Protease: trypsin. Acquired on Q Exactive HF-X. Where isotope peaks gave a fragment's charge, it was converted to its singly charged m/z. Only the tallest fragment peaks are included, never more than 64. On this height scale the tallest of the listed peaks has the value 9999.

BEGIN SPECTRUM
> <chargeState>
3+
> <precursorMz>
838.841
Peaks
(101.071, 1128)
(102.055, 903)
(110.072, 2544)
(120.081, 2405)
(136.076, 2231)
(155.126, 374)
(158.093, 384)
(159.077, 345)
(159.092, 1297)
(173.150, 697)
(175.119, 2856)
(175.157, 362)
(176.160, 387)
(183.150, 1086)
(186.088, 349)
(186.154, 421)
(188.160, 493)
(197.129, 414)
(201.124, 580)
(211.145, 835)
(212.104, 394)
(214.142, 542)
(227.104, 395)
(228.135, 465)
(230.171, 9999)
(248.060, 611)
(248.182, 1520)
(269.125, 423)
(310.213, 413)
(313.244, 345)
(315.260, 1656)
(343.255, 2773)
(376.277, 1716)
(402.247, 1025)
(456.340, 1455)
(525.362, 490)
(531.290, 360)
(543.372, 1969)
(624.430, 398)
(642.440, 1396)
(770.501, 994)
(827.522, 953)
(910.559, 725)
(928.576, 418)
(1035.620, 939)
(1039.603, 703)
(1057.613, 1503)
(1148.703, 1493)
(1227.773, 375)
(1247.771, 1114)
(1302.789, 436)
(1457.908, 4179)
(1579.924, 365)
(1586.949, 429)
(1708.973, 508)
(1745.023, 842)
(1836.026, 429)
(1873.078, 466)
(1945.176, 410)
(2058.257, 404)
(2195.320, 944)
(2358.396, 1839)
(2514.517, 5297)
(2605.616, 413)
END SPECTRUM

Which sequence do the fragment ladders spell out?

The neutral mass calculated from the precursor m/z 838.841 and charge 3+ is 2513.501 Da.

Here is the y series, read from the C-terminus and starting from water plus a proton (19.018):
y1 175.119: +156.101 = R
y(n) 402.247: +227.128 = a gap, perhaps A + R, or L/I + N, or Q + V
y(n) 531.290: +129.043 = E
y(n) 1035.620: +504.330 = a gap, perhaps F + K(+229.16)
y(n) 1148.703: +113.083 = L/I
y(n) 1247.771: +99.068 = V
y(n) 1457.908: +210.137 = a gap, perhaps L/I + P
y(n) 1586.949: +129.041 = E
y(n) 1745.023: +158.074 = a gap, perhaps A + S, or G + T
y(n) 1873.078: +128.055 = Q
From the last y ion to the intact peptide (MH+): 641.43 = a stretch that the mass alone does not identify

b-ion series, N-terminus onward, starting at 1.007 (a proton):
b1 343.255: +342.248 = L/I with the terminal +229.16
b2 456.340: +113.085 = L/I
b3 543.372: +87.032 = S
b4 642.440: +99.068 = V
b5 770.501: +128.061 = Q
b6 827.522: +57.021 = G
b7 928.576: +101.054 = T
b8 1057.613: +129.037 = E

Combined: [TMT6plex]-LLSVQGTE{210.137}VL{504.330}E{227.128}R. These steps give only the mass of each gap. L stands for leucine or isoleucine, which have the same mass.

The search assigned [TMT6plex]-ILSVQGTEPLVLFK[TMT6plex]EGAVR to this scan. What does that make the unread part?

The gap of 210.137 is PL, calculated 210.137.
The gap of 504.330 is FK[TMT6plex], calculated 504.326.
The gap of 227.128 is GAV, calculated 227.127.
The peptide's calculated mass is 2513.499 Da.

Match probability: 99%
Annotation: Imm-Q = 101.071, Imm-E = 102.055, Imm-F = 120.081, y1-NH3 = 158.093, int. GT = 159.077, y1 = 175.119, int. PL-CO = 183.150, int. QG = 186.088, int. LS = 201.124, int. PL = 211.145, int. EP = 227.104, int. VQ = 228.135, whole tag = 230.171, int. PLV = 310.213, a1 = 315.260, b1 = 343.255, y4 = 402.247, b2 = 456.340, b3-H2O = 525.362, y5 = 531.290, b3 = 543.372, b4-H2O = 624.430, b4 = 642.440, b5 = 770.501, b6 = 827.522, b7-H2O = 910.559, b7 = 928.576, y7 = 1035.620, b8-H2O = 1039.603, b8 = 1057.613, y8 = 1148.703, y9 = 1247.771, y11 = 1457.908, y12 = 1586.949, y14 = 1745.023, y15 = 1873.078, precursor = 2514.517